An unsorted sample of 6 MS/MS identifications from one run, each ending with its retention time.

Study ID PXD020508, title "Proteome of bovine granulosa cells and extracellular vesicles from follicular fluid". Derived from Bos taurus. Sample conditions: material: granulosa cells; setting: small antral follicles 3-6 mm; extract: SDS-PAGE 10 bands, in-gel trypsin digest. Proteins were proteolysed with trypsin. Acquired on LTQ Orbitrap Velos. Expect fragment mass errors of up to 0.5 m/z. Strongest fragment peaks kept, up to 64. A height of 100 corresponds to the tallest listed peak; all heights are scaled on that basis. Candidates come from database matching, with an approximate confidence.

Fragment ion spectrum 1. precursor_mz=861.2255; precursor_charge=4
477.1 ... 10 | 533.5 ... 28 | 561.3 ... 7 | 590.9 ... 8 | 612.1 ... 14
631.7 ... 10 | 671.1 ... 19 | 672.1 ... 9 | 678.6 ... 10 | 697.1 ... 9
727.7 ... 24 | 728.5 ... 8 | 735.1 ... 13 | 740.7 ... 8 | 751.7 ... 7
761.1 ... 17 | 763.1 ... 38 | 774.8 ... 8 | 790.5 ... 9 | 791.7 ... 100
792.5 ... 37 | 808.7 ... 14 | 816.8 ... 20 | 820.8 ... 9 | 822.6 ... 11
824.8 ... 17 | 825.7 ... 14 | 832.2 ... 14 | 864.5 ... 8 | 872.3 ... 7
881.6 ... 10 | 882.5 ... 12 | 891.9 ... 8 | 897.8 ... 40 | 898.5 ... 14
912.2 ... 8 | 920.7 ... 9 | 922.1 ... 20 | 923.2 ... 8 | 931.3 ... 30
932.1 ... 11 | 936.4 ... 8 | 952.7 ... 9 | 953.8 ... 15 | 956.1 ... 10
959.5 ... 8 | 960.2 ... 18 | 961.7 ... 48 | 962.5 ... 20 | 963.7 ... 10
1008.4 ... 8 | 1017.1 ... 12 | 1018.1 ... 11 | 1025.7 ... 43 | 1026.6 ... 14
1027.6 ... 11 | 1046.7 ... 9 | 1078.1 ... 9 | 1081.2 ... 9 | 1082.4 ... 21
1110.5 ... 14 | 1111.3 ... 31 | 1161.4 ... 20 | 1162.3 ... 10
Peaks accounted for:
533.5	y9^2+
590.9	y10^2+ +D
671.1	y11^2+ +C(+57.02)
763.1	y13^2+ +AL
791.7	y14^2+ +G
897.8	y16^2+ +LV
961.7	y17^2+ +Q
1025.7	y18^2+ +Q
1082.4	y19^2+ +L
1161.4	y21^2+ +TG
774.8	y21^3+
936.4	y26^3+
864.5	b8
561.3	b11^2+ +GAE
612.1	b12^2+ +T
697.1	b14^2+ +GL
761.1	b15^2+ +Q
881.6	b17^2+ +QL
931.3	b18^2+ +V
959.5	b19^2+ +G
952.7	y8 or y17-H2O^2+
1110.5	y20^2+ or y31^3+
Candidate sequences:
1. IVRVPADLGAETGLQQLVGALC(+57.02)DLPRPEGLQR	99%
RT: 67.8 min

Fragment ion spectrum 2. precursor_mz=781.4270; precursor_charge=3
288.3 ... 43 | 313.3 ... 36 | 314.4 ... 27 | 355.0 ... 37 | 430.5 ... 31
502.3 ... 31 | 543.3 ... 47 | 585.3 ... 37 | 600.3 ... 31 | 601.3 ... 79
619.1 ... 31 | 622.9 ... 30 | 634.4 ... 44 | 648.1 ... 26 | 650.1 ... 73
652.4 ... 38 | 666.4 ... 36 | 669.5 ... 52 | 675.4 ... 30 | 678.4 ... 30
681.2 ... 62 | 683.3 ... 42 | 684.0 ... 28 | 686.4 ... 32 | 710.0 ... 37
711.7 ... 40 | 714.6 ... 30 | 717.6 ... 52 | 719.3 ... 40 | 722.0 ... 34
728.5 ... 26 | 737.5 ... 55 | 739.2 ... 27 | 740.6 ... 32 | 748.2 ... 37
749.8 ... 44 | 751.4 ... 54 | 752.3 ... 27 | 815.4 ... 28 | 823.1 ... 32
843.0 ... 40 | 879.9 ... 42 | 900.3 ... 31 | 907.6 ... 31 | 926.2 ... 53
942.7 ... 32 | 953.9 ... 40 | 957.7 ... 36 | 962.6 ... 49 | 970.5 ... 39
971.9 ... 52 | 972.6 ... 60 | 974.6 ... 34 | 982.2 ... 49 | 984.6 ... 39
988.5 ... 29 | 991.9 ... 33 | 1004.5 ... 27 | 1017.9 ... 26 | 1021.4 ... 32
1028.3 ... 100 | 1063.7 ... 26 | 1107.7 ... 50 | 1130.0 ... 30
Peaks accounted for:
502.3	y4
601.3	y5 +V
957.7	y8 +EVK
600.3	y10^2+ +LE
722.0	y12^2+ +KD
843.0	y14^2+ +LQ
971.9	y16^2+ +EE
648.1	y16^3+
1063.7	y18^2+ +AL
900.3	b8
1028.3	y17^2+ or b9
Candidate sequences:
1. (+42.01)-SSALEELQKDLEEVKVLLEK	99%
RT: 76.7 min

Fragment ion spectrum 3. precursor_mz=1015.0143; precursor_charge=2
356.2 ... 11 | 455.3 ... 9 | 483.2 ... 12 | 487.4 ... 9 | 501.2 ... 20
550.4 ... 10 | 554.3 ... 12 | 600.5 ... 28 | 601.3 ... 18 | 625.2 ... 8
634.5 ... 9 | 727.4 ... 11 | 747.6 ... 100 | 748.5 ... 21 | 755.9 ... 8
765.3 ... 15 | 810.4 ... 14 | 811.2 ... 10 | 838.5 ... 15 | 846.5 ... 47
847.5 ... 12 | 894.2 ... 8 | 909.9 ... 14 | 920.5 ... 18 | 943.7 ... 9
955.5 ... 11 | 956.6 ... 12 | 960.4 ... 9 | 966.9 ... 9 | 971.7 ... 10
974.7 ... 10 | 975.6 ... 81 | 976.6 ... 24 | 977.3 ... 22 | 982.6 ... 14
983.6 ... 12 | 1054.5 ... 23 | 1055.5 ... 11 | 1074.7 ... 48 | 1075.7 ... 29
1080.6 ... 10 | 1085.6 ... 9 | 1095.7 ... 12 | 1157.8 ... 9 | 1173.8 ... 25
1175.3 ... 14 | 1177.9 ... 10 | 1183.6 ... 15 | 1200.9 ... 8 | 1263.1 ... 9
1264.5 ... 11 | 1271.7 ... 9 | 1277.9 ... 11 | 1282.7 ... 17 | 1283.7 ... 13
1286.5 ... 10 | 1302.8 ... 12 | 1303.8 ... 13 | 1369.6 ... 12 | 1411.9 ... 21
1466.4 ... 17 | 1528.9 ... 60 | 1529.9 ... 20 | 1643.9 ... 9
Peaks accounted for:
487.4	y4
600.5	y5 +L
747.6	y6 +F
846.5	y7 +V
975.6	y8 +E
1074.7	y9 +V
1173.8	y10 +V
1302.8	y11 +E
1528.9	y13 +PE
765.3	y13^2+
1643.9	y14 +D
501.2	b5
727.4	b7 +PE
955.5	b9 +EV
1054.5	b10 +V
1183.6	b11 +E
1282.7	b12 +V
483.2	b5-H2O
838.5	b8-H2O
1264.5	b12-H2O
748.5	y6 isotope
847.5	y7 isotope
976.6	y8 isotope
1055.5	b10 isotope
1075.7	y9 isotope
1283.7	b12 isotope
1529.9	y13 isotope
Candidate sequences:
1. EAGQDPEEVVEVFLQALR	99%
RT: 79.6 min

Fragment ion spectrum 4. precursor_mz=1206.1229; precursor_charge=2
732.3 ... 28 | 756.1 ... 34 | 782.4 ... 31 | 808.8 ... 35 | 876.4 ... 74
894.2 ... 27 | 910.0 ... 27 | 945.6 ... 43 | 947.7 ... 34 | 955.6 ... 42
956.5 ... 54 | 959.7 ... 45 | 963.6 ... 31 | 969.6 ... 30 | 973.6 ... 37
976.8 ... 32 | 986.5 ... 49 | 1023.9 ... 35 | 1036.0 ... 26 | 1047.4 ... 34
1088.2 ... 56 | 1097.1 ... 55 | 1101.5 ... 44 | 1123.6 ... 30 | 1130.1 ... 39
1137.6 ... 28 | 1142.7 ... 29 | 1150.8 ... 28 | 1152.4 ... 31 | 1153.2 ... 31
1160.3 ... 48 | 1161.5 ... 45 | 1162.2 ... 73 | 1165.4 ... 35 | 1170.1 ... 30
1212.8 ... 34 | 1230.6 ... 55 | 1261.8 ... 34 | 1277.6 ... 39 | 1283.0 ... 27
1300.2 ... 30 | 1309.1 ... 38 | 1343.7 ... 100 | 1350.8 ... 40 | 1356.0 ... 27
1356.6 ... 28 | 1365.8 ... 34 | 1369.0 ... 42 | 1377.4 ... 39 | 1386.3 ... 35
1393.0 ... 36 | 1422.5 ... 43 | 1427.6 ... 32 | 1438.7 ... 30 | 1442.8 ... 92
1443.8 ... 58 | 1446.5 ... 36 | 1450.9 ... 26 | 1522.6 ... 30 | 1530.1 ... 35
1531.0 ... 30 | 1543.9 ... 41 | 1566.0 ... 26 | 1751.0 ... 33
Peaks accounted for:
969.6	y9
1438.7	y13
1751.0	y16 +AKL
732.3	b7
973.6	b9 +KL
1101.5	b10 +K
1230.6	b11 +E
1343.7	b12 +I
1442.8	b13 +V
1543.9	b14 +T
956.5	b9-NH3
894.2	b16-H2O^2+
1443.8	b13 isotope
Candidate sequences:
1. ISEESDAKLKEIVTNFLAGFEA	99%
RT: 75.8 min

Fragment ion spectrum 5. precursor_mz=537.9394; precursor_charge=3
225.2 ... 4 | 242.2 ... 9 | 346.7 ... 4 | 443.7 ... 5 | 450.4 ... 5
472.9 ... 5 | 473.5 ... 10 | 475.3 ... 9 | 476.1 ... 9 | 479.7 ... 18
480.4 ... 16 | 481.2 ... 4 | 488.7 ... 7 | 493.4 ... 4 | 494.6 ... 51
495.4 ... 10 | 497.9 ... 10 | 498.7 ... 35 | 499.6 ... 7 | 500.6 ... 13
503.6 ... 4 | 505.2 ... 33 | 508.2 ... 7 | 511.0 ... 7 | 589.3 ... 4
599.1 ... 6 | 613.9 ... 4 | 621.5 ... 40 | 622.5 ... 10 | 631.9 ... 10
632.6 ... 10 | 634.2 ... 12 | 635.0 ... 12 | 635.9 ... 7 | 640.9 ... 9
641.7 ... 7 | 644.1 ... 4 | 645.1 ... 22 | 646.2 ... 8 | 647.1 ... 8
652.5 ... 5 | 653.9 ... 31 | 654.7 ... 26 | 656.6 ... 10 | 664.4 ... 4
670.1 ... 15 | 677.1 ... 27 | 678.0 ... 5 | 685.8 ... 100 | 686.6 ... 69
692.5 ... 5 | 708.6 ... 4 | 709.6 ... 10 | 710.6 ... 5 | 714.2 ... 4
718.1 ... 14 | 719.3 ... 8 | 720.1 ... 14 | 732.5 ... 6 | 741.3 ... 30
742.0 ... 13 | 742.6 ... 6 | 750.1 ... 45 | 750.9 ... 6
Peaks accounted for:
450.4	y3 +KM(+15.99)R
692.5	y5 +LE
475.3	y7^2+ +KE
621.5	y9^2+ +YE
685.8	y10^2+ +E
750.1	y11^2+ +Q
242.2	b2 +IQ
Candidate sequences:
1. IQEYEKELEKM(+15.99)R	99%
RT: 37.5 min

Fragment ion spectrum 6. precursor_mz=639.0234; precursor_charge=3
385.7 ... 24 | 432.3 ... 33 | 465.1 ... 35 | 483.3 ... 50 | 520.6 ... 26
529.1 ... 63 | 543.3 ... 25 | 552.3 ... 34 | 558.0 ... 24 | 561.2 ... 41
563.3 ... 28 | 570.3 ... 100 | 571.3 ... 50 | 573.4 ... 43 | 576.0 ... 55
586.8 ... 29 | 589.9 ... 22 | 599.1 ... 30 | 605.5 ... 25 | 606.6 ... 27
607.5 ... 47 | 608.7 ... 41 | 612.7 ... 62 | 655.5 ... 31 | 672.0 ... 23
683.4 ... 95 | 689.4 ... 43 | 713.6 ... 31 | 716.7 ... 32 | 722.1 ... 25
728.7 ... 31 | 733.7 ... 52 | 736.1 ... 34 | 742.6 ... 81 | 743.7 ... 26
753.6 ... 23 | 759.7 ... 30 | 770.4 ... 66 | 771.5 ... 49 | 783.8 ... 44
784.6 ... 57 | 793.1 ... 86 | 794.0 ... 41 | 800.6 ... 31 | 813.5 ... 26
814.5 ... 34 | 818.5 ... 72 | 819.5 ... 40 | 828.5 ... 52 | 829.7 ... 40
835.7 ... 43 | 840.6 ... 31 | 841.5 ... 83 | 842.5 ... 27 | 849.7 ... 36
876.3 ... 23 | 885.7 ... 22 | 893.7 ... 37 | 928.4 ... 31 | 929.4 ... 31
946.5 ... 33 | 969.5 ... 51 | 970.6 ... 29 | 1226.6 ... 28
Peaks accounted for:
432.3	y4
561.2	y5 +E
689.4	y6 +K
818.5	y7 +E
946.5	y8 +Q
573.4	y10^2+ +AQ
483.3	b4
570.3	b5 +S
683.4	b6 +I
770.4	b7 +S
385.7	b7^2+
841.5	b8 +A
969.5	b9 +Q
1226.6	b11 +QE
742.6	b13^2+ +KE
793.1	b14^2+ +T
849.7	b15^2+ +I
543.3	y5-H2O
552.3	b5-H2O
571.3	b5 isotope
819.5	y7 isotope
842.5	b8 isotope
970.6	b9 isotope
Candidate sequences:
1. RVVQSISAQQEKETIAK	99%
RT: 38.6 min